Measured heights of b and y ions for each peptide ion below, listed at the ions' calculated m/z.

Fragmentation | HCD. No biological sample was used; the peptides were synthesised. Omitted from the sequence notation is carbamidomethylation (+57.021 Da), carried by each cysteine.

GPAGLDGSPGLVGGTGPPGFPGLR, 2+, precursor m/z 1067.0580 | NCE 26
155.0815 3 b2
175.1190 8 y1
226.1186 3 b3
283.1401 3 b4
345.2245 3 y3
396.2242 12 b5
442.2773 35 y4
511.2511 23 b6
568.2725 5 b7
589.3456 2 y5
646.3671 2 y6
655.3046 26 b8
739.9094 20 y16²⁺
743.4199 6 y7
752.3574 3 b9
809.3788 3 b10
840.4727 19 y8
897.4941 20 y9
922.4629 12 b11
925.9916 3 y20²⁺
954.5023 8 y21²⁺
990.0209 1 y22²⁺
998.5418 5 y10
1021.5313 22 b12
1038.5472 3 y23²⁺
1055.5632 9 y11
1078.5527 4 b13
1112.5847 59 y12
1135.5742 2 b14
1211.6531 30 y13
1236.6219 4 b15
1293.6433 5 b16
1324.7372 4 y14
1381.7587 8 y15
1478.8114 100 y16
1565.8435 7 y17
1622.8649 23 y18
1691.8387 7 b20
1737.8918 14 y19
1850.9760 1 y20
1979.0345 1 y22

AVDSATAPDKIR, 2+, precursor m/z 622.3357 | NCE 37
171.1128 44 b2
175.1190 18 y1
286.1397 26 b3
288.2030 5 y2
350.2110 6 y6²⁺
373.1718 9 b4
400.7349 5 y7²⁺
416.2980 50 y3
436.2534 7 y8²⁺
444.2089 3 b5
479.7694 11 y9²⁺
531.3250 5 y4
537.2829 12 y10²⁺
545.2566 2 b6
586.8171 3 y11²⁺
628.3777 100 y5
699.4148 54 y6
800.4625 96 y7
871.4996 37 y8
958.5316 45 y9
1073.5586 73 y10

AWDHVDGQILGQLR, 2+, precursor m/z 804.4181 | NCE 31
175.1190 13 y1
258.1237 7 b2
288.2030 5 y2
373.1506 4 b3
416.2616 4 y3
473.2831 22 y4
510.2096 36 b4
586.3671 17 y5
609.2780 21 b5
618.3464 37 y11²⁺
675.8599 23 y12²⁺
699.4512 13 y6
724.3049 14 b6
768.8995 7 y13²⁺
781.3264 2 b7
827.5098 7 y7
884.5312 47 y8
909.3849 8 b8
999.5582 100 y9
1022.4690 6 b9
1098.6266 48 y10
1135.5531 4 b10
1235.6855 8 y11
1350.7124 10 y12

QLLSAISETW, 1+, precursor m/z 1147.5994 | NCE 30
205.0972 17 y1
242.1499 81 b2
306.1448 32 y2
355.2340 68 b3
442.2660 27 b4
513.3031 100 b5
626.3872 29 b6

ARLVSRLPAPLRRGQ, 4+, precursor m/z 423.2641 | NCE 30
342.2192 43 b6²⁺
398.7612 43 b7²⁺
440.2980 14 b4
447.7670 100 y8²⁺
482.8062 86 b9²⁺
488.3037 57 y13³⁺
504.3091 29 y9²⁺

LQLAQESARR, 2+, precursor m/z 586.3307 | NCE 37
175.1190 44 y1
242.1499 100 b2
331.2201 2 y2
355.2340 21 b3
373.6988 3 y6²⁺
402.2572 2 y3
409.2174 10 y7²⁺
426.2711 4 b4
465.7594 25 y8²⁺
489.2892 12 y4
529.7887 26 y9²⁺
618.3318 6 y5
746.3904 9 y6
817.4275 17 y7
930.5115 16 y8
997.5425 9 b9

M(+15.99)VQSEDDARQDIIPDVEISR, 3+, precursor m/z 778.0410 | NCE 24
247.1111 24 b2
375.1697 18 b3
408.2165 41 y7²⁺
464.7585 6 y8²⁺
603.3461 12 y5
646.2646 41 b11²⁺
702.8066 35 b12²⁺
756.4125 29 y13²⁺
759.3486 24 b13²⁺
813.9259 12 y14²⁺
815.4258 100 y7
871.4394 24 y15²⁺
928.5098 12 y8
935.9607 12 y16²⁺
979.4767 88 y17²⁺
1043.5060 94 y18²⁺
1093.0402 12 y19²⁺
1404.6060 6 b12
1517.6901 12 b13

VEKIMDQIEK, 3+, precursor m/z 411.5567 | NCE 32
147.1128 69 y1
229.1183 20 b2
276.1554 47 y2
389.2395 31 y3
470.2973 13 b4
502.7759 25 y8²⁺
517.2980 35 y4
567.2972 14 y9²⁺
632.3250 58 y5
716.3647 4 b6
763.3655 97 y6
876.4495 100 y7

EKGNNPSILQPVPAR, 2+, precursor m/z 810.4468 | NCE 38
175.1190 13 y1
246.1561 1 y2
258.1448 4 b2
315.1663 4 b3
343.2088 33 y3
429.2092 7 b4
442.2773 3 y4
539.3300 56 y5
543.2521 5 b5
667.3886 15 y6
745.9255 2 y14²⁺
780.4727 33 y7
893.5567 14 y8
953.5051 1 b9
980.5887 17 y9
1077.6415 100 y10
1081.5636 1 b10
1191.6844 15 y11
1305.7274 5 y12
1362.7488 18 y13

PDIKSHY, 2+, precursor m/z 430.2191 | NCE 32
182.0812 23 y1
213.0870 100 b2
319.1401 68 y2
324.1792 8 y5²⁺
326.1711 10 b3
339.6821 19 b6²⁺
381.6927 8 y6²⁺
406.1721 68 y3
454.2660 3 b4
534.2671 44 y4
541.2980 6 b5
647.3511 39 y5
678.3569 5 b6
762.3781 60 y6

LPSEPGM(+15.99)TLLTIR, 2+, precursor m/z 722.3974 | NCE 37
175.1190 47 y1
211.1441 44 b2
288.2030 12 y2
298.1761 32 b3
389.2507 29 y3
427.2187 32 b4
502.3347 35 y4
509.2917 59 y9²⁺
615.4188 38 y5
665.8554 12 y12²⁺
716.4665 44 y6
863.5019 9 y7
920.5234 26 y8
1017.5761 100 y9
1146.6188 9 y10
1233.6508 24 y11
1330.7035 3 y12

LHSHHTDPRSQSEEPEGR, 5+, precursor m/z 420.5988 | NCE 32
175.1190 19 y1
181.0951 6 y3²⁺
229.6215 61 y4²⁺
232.1404 94 y2
251.1503 59 b2
306.6537 8 b5²⁺
338.1823 8 b3
357.1775 8 b6²⁺
361.1830 70 y3
414.6910 59 b7²⁺
432.8779 14 b11³⁺
458.2358 100 y4
461.8886 32 b12³⁺
475.2412 11 b4
504.9028 11 b13³⁺
542.2485 5 y14³⁺
587.2784 6 y5
612.3001 4 b5
623.2821 2 b16³⁺
636.3024 1 y11²⁺
648.8132 7 b11²⁺
692.3293 6 b12²⁺
756.8505 13 b13²⁺
828.3748 25 b7

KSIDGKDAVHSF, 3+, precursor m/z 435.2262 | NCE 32
166.0863 72 y1
216.1343 9 b2
253.1183 86 y2
329.2183 12 b3
372.6980 7 b7²⁺
390.1772 100 y3
402.2060 7 y7²⁺
408.2165 9 b8²⁺
430.7167 49 y8²⁺
444.2453 51 b4
457.7507 16 b9²⁺
488.2302 30 y9²⁺
489.2456 21 y4
501.2667 16 b5
526.2802 16 b10²⁺
544.7722 14 y10²⁺
560.2827 30 y5
569.7962 7 b11²⁺
588.2882 42 y11²⁺
629.3617 7 b6
675.3097 65 y6
744.3887 2 b7
803.4046 5 y7
815.4258 5 b8
860.4261 12 y8
914.4942 5 b9
975.4531 30 y9